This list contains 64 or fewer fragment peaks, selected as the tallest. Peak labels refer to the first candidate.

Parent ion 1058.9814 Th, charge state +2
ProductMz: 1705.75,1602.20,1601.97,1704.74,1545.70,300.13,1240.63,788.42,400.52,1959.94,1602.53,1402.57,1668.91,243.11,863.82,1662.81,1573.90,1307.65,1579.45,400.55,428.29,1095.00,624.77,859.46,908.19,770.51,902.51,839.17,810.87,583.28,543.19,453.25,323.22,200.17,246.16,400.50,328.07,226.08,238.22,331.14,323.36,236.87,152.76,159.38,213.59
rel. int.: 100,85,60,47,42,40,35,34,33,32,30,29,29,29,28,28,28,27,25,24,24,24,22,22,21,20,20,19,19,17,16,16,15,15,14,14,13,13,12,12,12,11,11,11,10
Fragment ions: 246.16 [y2 +AR], 788.42 [y8], 859.46 [y9 +A], 1240.63 [y12 +YAF], 1704.74 [y16], 243.11 [b2 +NQ], 300.13 [b3 +G], 226.08 [b2-NH3]
Interpretation: NQGIC(+57.02)GSC(+57.02)YAFASAAALEAR
How sure: 0.90
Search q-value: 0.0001
Protein: Dipeptidyl peptidase 1 (G4VG42)
Location: 241-260
Measured neutral mass: 2115.948 Da
Order taken from the database: N1-Q2, C5-C8, Y9-F11, S13-E18, A19-R20

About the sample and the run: This one is from Schistosoma mansoni. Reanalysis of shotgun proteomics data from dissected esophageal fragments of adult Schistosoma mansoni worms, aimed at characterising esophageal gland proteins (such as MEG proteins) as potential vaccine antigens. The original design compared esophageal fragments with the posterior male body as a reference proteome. Protein digestion was performed with trypsin. The spectra were recorded on Q Exactive HF.